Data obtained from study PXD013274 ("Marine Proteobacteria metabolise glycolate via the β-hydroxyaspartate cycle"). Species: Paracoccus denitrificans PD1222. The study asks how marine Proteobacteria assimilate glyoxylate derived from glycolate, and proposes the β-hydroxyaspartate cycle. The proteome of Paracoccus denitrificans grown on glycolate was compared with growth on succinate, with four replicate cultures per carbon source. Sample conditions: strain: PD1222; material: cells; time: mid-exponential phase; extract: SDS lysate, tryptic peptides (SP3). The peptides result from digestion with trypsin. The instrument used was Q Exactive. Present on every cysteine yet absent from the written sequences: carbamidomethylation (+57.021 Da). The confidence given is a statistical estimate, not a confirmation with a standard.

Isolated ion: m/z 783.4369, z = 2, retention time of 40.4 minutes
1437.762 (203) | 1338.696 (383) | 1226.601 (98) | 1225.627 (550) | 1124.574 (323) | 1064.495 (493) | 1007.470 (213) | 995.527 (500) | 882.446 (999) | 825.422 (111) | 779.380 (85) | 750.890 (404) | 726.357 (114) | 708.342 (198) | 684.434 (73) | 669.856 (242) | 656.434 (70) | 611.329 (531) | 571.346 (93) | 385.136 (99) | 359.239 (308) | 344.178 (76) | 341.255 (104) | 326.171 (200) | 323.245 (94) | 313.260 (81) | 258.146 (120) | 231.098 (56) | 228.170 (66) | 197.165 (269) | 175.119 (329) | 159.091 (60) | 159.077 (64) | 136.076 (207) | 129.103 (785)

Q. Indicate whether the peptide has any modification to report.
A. Modifications to report: none.

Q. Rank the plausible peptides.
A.
1. KVLTEIGVDHDALR, probability 99%

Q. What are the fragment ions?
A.
y1 175.119
b2 228.170
int TE 231.098
a3 313.260
b3-H2O 323.245
b3 341.255
y3 359.239
b5 571.346
y5 611.329
a6 656.434
y12++ 669.856
b6 684.434
y6-H2O 708.342
y6 726.357
y7 825.422
y8 882.446
y9 995.527
y10 1124.574
y11 1225.627
y12 1338.696
y13 1437.762